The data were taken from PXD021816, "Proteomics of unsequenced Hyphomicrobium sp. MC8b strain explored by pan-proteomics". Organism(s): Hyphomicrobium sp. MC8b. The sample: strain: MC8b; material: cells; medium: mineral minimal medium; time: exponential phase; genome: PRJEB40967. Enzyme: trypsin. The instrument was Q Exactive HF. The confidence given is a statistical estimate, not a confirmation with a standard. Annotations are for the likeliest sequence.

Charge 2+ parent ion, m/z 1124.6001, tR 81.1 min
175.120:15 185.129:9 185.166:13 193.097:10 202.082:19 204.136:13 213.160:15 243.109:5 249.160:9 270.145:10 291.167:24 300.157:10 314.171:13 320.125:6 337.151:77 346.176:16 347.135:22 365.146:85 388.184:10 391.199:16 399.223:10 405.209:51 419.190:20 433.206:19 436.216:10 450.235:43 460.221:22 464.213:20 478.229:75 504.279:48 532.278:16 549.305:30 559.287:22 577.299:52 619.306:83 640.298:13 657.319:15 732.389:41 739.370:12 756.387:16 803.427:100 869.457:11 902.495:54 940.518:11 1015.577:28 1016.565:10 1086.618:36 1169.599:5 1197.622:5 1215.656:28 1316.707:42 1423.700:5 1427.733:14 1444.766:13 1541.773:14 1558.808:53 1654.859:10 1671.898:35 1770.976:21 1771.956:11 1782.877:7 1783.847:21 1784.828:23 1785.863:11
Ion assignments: 204.136 = y2+ +GK, 291.167 = y3+ +S, 405.209 = y4+ +N, 504.279 = y5+ +V, 619.306 = y6+ +D, 732.389 = y7+ +I, 803.427 = y8+ +A, 902.495 = y9+ +V, 1015.577 = y10+ +L, 1086.618 = y11+ +A, 1215.656 = y12+ +E, 1316.707 = y13+ +T, 1444.766 = y14+ +Q, 1558.808 = y15+ +N, 1671.898 = y16+ +I, 1770.976 = y17+ +V, 202.082 = b3+ +SGG, 365.146 = b4+ +Y, 478.229 = b5+ +I, 577.299 = b6+ +V, 388.184 = y4-NH3+, 1541.773 = y15-NH3+, 1654.859 = y16-NH3+, 347.135 = b4-H2O+, 460.221 = b5-H2O+, 559.287 = b6-H2O+, 337.151 = a4+, 450.235 = a5+, 549.305 = a6+, 185.129 = int AL, 185.166 = int IV-CO, 213.160 = int IV, 243.109 = int NQ, 300.157 = int AID, 314.171 = int EAL, 391.199 = int GGYI, 399.223 = int VAID
Interpretation: SGGYIVINQTEALVAIDVNSGK
Est. probability: 99%
Modifications: none
Formula: C98H162N26O34
Matched intensity: 78%
Backbone bonds with an ion: 18 of 21